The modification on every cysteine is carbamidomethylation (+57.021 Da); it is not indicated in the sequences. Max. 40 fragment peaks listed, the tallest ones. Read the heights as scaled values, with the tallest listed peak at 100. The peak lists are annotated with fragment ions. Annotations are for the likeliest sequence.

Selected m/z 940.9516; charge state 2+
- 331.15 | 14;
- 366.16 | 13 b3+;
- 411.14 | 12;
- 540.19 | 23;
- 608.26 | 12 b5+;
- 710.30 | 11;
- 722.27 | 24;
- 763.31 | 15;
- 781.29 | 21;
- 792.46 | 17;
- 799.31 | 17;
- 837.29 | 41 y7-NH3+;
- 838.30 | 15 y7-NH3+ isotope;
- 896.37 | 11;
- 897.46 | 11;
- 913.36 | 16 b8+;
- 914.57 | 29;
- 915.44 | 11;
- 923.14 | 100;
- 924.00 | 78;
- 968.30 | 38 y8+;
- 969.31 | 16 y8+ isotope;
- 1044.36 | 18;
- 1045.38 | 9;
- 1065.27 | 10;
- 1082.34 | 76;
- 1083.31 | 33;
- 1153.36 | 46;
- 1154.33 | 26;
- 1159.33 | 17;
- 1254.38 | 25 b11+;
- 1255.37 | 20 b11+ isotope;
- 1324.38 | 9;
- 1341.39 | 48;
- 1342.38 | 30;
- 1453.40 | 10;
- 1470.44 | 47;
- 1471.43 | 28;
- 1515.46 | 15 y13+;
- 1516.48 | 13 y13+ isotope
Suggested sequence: DHLLEGTFNQVMAYSR, 0.90
Error: -0.0 ppm
Explained intensity: 22%
Backbone bonds with an ion: 4 of 15
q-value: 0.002
Protein: E3 ubiquitin-protein ligase HECW1 (HECW1, Q76N89)
Neutral mass: 1879.889 Da

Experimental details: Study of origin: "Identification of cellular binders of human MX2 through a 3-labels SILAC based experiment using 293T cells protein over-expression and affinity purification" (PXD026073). This one is from Homo sapiens. Conditions of this sample: strain: 293T; material: cell lysate; extract: streptavidin affinity purification. enzyme=trypsin. MS used: LTQ Orbitrap Velos. Fragment m/z values are accurate only to about 0.5.